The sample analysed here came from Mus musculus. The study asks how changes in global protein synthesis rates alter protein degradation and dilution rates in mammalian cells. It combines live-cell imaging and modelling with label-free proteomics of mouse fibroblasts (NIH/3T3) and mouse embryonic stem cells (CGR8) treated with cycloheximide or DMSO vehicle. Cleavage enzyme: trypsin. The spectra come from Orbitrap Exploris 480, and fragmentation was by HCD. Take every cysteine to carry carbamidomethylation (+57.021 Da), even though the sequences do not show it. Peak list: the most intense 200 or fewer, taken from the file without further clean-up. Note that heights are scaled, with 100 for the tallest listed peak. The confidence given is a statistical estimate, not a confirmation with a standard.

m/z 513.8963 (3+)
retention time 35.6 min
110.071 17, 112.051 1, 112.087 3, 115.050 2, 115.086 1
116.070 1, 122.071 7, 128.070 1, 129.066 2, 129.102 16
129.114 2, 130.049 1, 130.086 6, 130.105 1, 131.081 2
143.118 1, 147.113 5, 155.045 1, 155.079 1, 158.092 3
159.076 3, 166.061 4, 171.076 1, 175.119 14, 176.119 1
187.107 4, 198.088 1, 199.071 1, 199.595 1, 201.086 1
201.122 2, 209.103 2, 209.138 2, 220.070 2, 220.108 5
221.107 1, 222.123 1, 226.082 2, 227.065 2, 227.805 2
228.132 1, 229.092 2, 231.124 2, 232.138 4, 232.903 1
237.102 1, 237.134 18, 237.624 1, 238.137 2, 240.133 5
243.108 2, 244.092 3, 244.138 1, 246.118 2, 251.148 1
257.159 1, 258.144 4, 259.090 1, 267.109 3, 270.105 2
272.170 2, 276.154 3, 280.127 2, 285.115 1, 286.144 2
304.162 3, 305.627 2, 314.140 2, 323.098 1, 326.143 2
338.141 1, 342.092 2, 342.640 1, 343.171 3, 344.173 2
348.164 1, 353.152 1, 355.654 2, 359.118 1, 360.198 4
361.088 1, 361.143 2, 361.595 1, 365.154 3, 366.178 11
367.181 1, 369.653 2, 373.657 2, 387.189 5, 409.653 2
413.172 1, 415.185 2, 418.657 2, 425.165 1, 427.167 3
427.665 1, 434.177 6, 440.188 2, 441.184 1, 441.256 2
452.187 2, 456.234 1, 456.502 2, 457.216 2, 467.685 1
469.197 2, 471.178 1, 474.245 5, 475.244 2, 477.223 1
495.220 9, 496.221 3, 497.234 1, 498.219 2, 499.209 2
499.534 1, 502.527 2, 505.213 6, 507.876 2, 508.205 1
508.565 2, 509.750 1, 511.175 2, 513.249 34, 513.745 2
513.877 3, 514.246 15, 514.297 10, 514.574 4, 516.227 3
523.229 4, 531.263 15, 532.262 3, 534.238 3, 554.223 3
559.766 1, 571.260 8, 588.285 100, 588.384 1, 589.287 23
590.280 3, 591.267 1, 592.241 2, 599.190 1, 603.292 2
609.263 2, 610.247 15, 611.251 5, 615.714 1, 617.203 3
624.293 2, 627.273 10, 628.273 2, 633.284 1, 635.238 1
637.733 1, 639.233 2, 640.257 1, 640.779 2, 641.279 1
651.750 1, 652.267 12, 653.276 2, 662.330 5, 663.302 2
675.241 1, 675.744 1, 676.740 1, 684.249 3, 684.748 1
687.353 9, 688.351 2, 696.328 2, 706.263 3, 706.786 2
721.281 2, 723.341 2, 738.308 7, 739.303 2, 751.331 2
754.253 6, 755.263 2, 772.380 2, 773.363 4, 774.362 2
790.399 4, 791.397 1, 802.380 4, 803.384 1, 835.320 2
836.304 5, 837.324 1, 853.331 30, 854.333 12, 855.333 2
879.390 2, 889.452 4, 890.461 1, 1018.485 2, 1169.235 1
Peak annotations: 175.119: y1 +R, 232.138: y2 +G, 360.198: y3 +Q, 474.245: y4 +N, 237.624: y4++, 531.263: y5 +G, 588.285: y6 +G, 687.353: y7 +V, 802.380: y8 +D, 237.134: b2 +VH, 366.178: b3 +E, 495.220: b4 +E, 610.247: b5 +D, 305.627: b5++, 738.308: b6 +Q, 369.653: b6++, 853.331: b7 +D, 427.167: b7++, 505.213: b9++ +VG, 158.092: y1-NH3, 343.171: y3-NH3, 456.234: y4-H2O, 457.216: y4-NH3, 571.260: y6-NH3, 348.164: b3-H2O, 592.241: b5-H2O, 721.281: b6-NH3, 361.143: b6-NH3++, 835.320: b7-H2O, 836.304: b7-NH3, 418.657: b7-NH3++, 209.138: a2, 115.050: int. GG, 229.092: int. GGN, 243.108: int. NQ, 244.092: int. DQ, 259.090: int. EE, 267.109: int. HE, 359.118: int. DQD, 511.175: int. HEED, 110.071: imm. H, 112.087: imm. R-NH3, 129.114: imm. R, 238.137: b2 13C, 367.181: b3 13C, 427.665: b7++ 13C, 475.244: y4 13C, 496.221: b4 13C, 532.262: y5 13C, 589.287: y6 13C, 611.251: b5 13C, 688.351: y7 13C, 803.384: y8 13C, 854.333: b7 13C, 855.333: b7 13C2
Putative peptide: VHEEDQDVGGNQGR
P(correct): 99%
Chemical formula: C60H94N22O26
Calculated monoisotopic mass: 1538.6710 Da
Intensity explained: 51%
Bond coverage: 12 of 13
Protein's organism: Mus musculus
Measured neutral mass: 1538.667 Da
Termini: one end was not made by the enzyme